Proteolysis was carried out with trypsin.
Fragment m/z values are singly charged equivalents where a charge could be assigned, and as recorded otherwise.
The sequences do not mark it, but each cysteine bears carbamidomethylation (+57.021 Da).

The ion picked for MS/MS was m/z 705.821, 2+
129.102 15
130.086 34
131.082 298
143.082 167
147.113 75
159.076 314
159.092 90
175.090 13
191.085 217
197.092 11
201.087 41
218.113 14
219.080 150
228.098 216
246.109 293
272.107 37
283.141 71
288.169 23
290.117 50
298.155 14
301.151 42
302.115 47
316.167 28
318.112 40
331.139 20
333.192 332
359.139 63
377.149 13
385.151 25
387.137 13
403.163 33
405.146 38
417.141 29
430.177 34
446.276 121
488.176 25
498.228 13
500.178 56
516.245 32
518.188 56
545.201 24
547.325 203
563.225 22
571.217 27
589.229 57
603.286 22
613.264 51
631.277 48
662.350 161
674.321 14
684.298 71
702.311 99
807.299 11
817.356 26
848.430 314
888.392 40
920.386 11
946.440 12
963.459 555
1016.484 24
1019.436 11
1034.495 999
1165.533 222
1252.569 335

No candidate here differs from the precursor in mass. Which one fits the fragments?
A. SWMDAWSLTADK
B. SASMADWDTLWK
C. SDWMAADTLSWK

B
Matches among the b and y ions: 1 for A, 13 for B and 2 for C.

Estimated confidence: 99%
Annotation: 147.113 = y1+, 333.192 = y2+, 446.276 = y3+, 547.325 = y4+, 662.350 = y5+, 848.430 = y6+, 963.459 = y7+, 1034.495 = y8+, 1165.533 = y9+, 1252.569 = y10+, 159.076 = b2+, 246.109 = b3+, 377.149 = b4+, 129.102 = y1-H2O+, 130.086 = y1-NH3+, 316.167 = y2-NH3+, 946.440 = y7-NH3+, 1016.484 = y8-H2O+, 228.098 = b3-H2O+, 359.139 = b4-H2O+, 430.177 = b5-H2O+, 545.201 = b6-H2O+, 131.082 = a2+, 218.113 = a3+, 191.085 = internal-SM-CO, 219.080 = internal-SM, 272.107 = internal-ASM-H2O, 290.117 = internal-ASM, 302.115 = internal-DW, 318.112 = internal-MAD, 385.151 = internal-WDT-H2O, 403.163 = internal-WDT, 405.146 = internal-SMAD, 417.141 = internal-DWD, 488.176 = internal-ADWD, 516.245 = internal-WDTL, 518.188 = internal-DWDT, 159.092 = W immonium